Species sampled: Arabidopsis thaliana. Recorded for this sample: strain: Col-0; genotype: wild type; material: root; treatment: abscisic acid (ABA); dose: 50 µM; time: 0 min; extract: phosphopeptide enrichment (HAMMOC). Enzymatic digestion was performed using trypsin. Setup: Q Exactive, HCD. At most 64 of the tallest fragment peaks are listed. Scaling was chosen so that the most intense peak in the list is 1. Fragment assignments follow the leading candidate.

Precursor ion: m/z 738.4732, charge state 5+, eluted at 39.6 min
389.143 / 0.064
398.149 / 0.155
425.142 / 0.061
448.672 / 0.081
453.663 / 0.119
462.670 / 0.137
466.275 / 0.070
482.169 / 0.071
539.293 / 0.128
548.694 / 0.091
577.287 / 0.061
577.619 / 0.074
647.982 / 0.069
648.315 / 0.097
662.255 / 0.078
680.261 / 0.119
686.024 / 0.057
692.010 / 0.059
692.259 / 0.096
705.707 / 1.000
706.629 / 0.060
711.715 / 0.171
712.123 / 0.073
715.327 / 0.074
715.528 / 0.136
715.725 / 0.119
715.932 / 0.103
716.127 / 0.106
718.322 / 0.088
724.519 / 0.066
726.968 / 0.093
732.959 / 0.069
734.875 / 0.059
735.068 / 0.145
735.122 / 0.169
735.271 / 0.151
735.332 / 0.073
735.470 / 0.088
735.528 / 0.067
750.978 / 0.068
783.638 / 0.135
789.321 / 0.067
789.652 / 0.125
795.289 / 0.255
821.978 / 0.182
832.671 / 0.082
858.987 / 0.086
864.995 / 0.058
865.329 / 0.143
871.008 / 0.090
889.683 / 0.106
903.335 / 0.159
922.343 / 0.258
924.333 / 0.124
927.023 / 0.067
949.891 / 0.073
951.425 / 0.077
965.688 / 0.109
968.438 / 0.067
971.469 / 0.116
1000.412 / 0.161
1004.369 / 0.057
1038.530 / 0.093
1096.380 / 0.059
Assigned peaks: 466.275 y3 +YRK | 968.438 y7 | 783.638 y18³⁺ | 821.978 y19³⁺ +D | 864.995 y20³⁺ +E | 903.335 y21³⁺ +D | 922.343 y22³⁺ +G | 425.142 b4 | 680.261 b7 +GPT | 795.289 b8 +D | 398.149 b8²⁺ | 924.333 b9 +E | 462.670 b9²⁺ | 1096.380 b11 +GD | 548.694 b11²⁺ | 662.255 b7-H2O | 389.143 b8-H2O²⁺ | 453.663 b9-H2O²⁺ | 734.875 parent-H2O⁵⁺ | 735.068 parent-NH3⁵⁺ | 735.271 parent-NH3⁵⁺+i | 735.470 parent-NH3⁵⁺+2i | 865.329 y20³⁺+i
Leading candidate: GDDHGPTDEGDEDFQS[Phospho]HQDNGEEEEEEDYRK [fairly high, 90%]
Theoretical neutral mass: 3687.3303 Da
Precursor mass error: -0.2 ppm
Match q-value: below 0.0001
Order not fixed by the main ion series: G1-H4, G5-T7, F14-E24, E25-D28, Y29-K31